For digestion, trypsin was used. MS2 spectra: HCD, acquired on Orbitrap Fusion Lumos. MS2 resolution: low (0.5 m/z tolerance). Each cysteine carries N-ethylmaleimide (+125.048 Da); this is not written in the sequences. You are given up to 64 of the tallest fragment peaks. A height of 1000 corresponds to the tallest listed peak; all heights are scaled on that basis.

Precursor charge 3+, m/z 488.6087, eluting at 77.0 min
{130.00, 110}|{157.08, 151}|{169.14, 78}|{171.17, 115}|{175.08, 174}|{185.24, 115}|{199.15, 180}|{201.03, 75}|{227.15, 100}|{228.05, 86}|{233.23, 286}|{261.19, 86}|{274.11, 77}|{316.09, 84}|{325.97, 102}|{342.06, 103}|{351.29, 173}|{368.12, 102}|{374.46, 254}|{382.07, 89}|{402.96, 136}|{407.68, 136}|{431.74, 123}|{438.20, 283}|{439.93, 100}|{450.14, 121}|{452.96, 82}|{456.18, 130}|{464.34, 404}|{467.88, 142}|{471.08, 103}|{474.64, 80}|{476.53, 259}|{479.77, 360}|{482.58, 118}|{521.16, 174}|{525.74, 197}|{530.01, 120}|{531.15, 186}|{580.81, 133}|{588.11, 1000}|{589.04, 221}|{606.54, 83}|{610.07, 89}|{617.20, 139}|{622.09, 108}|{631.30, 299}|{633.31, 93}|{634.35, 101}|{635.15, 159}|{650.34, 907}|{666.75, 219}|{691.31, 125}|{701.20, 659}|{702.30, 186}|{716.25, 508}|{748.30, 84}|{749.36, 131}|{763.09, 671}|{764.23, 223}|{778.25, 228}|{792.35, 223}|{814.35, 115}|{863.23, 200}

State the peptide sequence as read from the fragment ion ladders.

From precursor m/z 488.6087 and charge 3+, the neutral mass comes to 1462.804 Da.

y ions: C-terminus first, starting mass water plus a proton (19.018):
y1 175.08: +156.06 = R
y2 274.11: +99.03 = V
y3 402.96: +128.85 = E
y4 531.15: +128.19 = K/Q
y5 588.11: +56.96 = G
y6 701.20: +113.09 = L/I
y7 814.35: +113.15 = L/I
MH+ minus the last y ion: 649.46 = a gap of unknown composition

From the N-terminus, the b series, with one proton (1.007) as its origin:
b 464.34: +463.33 = a gap of unknown composition
b 650.34: +186.00 = W
b 763.09: +112.75 = L/I

Together the steps give [463.33]WLLG(K/Q)EVR, with each open stretch written as its mass. L = Leu or Ile.

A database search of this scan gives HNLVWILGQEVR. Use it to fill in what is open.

The gap of 463.33 is HNLV, calculated 463.254.
The whole peptide comes to 1462.804 Da, against 1462.804 measured.

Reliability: 0.99
Ion assignments:
- y1+, 175.08
- y2+, 274.11
- y6++, 351.29
- b6++, 382.07
- y3+, 402.96
- y7++, 407.68
- b4+, 464.34
- y4+, 531.15
- y5+, 588.11
- y5+ 13C, 589.04
- b5+, 650.34
- y6+, 701.20
- y6+ 13C, 702.30
- b6+, 763.09
- b6+ 13C, 764.23
- y7+, 814.35